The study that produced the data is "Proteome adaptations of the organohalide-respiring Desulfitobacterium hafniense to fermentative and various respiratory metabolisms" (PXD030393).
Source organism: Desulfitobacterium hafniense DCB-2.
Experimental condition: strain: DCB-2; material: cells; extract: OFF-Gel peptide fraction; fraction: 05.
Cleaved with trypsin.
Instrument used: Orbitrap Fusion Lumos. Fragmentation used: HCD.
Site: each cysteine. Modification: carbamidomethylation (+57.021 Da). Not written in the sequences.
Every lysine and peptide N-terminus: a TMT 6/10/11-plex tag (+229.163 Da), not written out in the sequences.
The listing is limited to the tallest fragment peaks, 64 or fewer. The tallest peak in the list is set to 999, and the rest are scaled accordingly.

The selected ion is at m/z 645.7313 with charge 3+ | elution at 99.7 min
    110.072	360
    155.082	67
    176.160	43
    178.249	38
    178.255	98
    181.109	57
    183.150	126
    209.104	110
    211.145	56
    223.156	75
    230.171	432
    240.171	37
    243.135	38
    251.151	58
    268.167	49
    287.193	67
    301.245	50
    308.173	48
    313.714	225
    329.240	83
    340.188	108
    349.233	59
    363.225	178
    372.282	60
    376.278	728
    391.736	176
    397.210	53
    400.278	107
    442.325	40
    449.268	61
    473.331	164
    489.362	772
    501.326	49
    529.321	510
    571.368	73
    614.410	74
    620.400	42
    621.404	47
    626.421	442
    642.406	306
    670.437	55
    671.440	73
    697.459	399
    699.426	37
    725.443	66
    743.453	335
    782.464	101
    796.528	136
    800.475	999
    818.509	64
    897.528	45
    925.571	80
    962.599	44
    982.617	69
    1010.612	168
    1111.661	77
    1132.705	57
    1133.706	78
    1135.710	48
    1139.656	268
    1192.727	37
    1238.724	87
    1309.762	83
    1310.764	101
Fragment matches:
y1 +K	376.278
y2 +L	489.362
y3 +H	626.421
y3²⁺	313.714
y4 +A	697.459
y4²⁺	349.233
y5 +V	796.528
y6 +E	925.571
y8 +PL	1135.710
y9 +G	1192.727
b1 +G	287.193
b2 +I	400.278
b3 +E	529.321
b4 +I	642.406
b5 +T	743.453
b6 +G	800.475
b7 +P	897.528
b8 +L	1010.612
b9 +E	1139.656
b10 +V	1238.724
b11 +A	1309.762
b5-H2O	725.443
b6-H2O	782.464
a2	372.282
a3	501.326
a4	614.410
a8	982.617
a9	1111.661
int. GP	155.082
int. AH-CO	181.109
int. PL-CO	183.150
int. AH	209.104
int. PL	211.145
int. HL-CO	223.156
int. IE	243.135
int. HL	251.151
int. GPL	268.167
int. VAH	308.173
int. PLE	340.188
int. GPLE	397.210
immonium H	110.072
whole tag	230.171
b11 iso1	1310.764
Leading candidate: GIEITGPLEVAHLK, probability 99%
Modified residues: only the fixed ones | Error: +5.9 ppm | Share of listed intensity explained: 84% | Backbone bonds with an ion: 13 of 13 | Cleavage: one end was not made by the enzyme | Order taken from the database: none